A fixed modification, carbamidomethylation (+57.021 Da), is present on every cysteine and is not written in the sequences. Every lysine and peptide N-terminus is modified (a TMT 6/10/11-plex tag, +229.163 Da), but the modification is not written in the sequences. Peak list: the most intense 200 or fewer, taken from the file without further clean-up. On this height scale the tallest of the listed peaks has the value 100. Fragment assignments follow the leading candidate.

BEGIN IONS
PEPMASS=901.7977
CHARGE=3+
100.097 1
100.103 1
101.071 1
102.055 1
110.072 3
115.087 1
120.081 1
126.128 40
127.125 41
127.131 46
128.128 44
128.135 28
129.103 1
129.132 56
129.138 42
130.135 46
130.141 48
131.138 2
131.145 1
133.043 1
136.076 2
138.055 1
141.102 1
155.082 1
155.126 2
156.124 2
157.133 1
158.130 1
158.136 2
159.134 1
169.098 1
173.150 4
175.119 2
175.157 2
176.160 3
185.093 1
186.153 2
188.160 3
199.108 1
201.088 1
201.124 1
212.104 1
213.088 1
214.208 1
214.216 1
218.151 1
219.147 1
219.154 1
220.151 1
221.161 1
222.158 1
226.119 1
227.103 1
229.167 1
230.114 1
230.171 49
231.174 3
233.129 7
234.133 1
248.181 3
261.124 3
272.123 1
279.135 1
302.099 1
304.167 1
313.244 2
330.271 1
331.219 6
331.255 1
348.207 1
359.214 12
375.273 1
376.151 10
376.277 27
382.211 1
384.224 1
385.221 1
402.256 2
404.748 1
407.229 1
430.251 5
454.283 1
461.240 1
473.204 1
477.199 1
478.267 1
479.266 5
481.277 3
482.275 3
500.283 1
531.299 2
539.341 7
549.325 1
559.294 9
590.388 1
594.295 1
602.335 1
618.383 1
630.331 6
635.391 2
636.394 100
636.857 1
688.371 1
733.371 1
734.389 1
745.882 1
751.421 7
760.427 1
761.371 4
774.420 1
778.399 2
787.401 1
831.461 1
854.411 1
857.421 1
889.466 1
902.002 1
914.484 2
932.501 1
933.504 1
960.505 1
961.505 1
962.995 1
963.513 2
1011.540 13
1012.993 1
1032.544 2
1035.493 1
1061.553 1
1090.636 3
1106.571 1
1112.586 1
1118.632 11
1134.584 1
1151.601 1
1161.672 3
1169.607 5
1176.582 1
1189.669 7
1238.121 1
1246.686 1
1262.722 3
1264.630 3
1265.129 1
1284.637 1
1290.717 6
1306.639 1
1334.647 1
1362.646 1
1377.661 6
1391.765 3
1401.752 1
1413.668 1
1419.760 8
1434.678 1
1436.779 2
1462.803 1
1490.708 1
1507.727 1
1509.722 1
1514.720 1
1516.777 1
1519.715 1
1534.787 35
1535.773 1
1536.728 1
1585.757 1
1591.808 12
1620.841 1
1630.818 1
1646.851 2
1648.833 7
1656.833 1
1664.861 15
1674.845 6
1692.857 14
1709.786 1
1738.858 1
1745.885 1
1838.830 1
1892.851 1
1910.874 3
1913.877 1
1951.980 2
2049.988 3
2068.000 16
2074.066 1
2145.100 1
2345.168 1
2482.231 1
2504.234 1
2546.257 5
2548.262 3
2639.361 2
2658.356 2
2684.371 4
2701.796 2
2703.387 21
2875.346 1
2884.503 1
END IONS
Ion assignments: y1 at 376.277 | y2 at 539.341 | y3 at 636.394 | y4 at 751.421 | y5 at 914.484 | y6 at 1011.540 | y7 at 1112.586 | y8 at 1169.607 | y9 at 1284.637 | y10 at 1413.668 | y11 at 1514.720 | y12 at 1585.757 | y14 at 2074.066 | y15 at 2145.100 | y17 at 2345.168 | b1 at 359.214 | b2 at 430.251 | b3 at 559.294 | b4 at 630.331 | b5 at 761.371 | b6 at 1118.632 | b7 at 1189.669 | b8 at 1290.717 | b9 at 1419.760 | b10 at 1534.787 | b11 at 1591.808 | b12 at 1692.857 | b15 at 2068.000 | y3-H2O at 618.383 | y4-NH3 at 734.389 | y8-H2O at 1151.601 | b8-H2O++ at 636.857 | b9-H2O at 1401.752 | b10-H2O at 1516.777 | b11-H2O++ at 787.401 | b12-H2O at 1674.845 | b15-H2O at 2049.988 | a1 at 331.219 | a2 at 402.256 | a3 at 531.299 | a4 at 602.335 | a6 at 1090.636 | a7 at 1161.672 | a8 at 1262.722 | a9 at 1391.765 | a12 at 1664.861 | prec at 2703.387 | DP-CO internal at 185.093 | TP internal at 199.108 | AE internal at 201.088 | DP internal at 213.088 | PY-CO internal at 233.129 | PY internal at 261.124 | AEA internal at 272.123 | EDG internal at 302.099 | PYD internal at 376.151 | PYDP internal at 473.204 | TPYD internal at 477.199 | imm E at 102.055 | imm Y at 136.076 | intact tag at 230.171 | tag reporter at 126.128 | tag reporter at 127.125 | tag reporter at 127.131 | tag reporter at 128.128 | tag reporter at 128.135 | tag reporter at 129.132 | tag reporter at 129.138 | tag reporter at 130.135 | tag reporter at 130.141 | tag reporter at 131.138 | tag reporter at 131.145 | intact tag M+1 at 231.174 | PY-CO internal M+1 at 234.133
Putative IDs:
1. EAEAMKATEDGTPYDPYK - confident
Calculated monoisotopic mass: 2702.3718 Da; Error: -0.2 ppm; Bonds covered: 17 of 17; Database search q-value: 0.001; Protein: Oxysterol-binding protein 1 (OSBP, P22059); Location: 751-768; Protein's organism: Homo sapiens

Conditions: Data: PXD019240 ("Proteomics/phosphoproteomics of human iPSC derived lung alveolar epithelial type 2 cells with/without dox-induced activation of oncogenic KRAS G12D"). Biological source: Homo sapiens. Proteins were subjected to digestion with trypsin. The data come from Q Exactive HF-X. The peak lists were processed by MaxQuant, which moves fragments of known charge to their 1+ m/z.